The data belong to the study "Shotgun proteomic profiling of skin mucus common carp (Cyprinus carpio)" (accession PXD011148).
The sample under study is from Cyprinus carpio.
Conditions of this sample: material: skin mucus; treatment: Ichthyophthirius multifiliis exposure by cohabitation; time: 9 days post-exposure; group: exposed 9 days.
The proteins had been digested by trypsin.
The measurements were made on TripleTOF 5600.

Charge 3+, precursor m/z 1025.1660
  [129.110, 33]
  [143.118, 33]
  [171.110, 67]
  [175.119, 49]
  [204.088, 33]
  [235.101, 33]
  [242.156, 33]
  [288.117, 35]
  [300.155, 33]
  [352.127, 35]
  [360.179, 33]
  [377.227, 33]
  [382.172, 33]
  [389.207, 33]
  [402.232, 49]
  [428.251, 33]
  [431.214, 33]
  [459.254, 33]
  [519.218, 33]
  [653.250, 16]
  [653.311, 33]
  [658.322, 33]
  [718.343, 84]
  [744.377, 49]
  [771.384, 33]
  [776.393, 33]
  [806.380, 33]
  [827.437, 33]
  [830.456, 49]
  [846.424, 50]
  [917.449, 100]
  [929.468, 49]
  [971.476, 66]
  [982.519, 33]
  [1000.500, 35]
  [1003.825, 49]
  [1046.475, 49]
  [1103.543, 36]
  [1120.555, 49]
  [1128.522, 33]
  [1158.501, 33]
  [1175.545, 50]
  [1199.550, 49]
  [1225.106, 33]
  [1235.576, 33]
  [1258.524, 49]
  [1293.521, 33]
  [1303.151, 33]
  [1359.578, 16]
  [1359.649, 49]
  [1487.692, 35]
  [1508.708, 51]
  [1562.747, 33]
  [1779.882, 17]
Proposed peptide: GIAYLEFKSEAIAEKTM[Oxidation]EEAQGSDVQGR
ID confidence: probable, 90%
Alternative assignments: none close
Precursor error: +1.7 ppm
Bond coverage: 7 of 27
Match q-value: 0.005
Observed mass: 3072.476 Da
Order not shown by the fragments: A3-M17, A20-Q21, G22-G27
Peak labels: 175.119 y1 +R, 718.343 y7, 917.449 y9 +AQ, 1046.475 y10 +E, 1175.545 y11 +E, 1508.708 y27++, 171.110 b2 +GI, 1158.501 y11-NH3, 1487.692 y14-CH4SO, 776.393 b7-H2O, 1120.555 b10-H2O, 143.118 a2, 1003.825 p-CH4SO+++, 288.117 internal SEA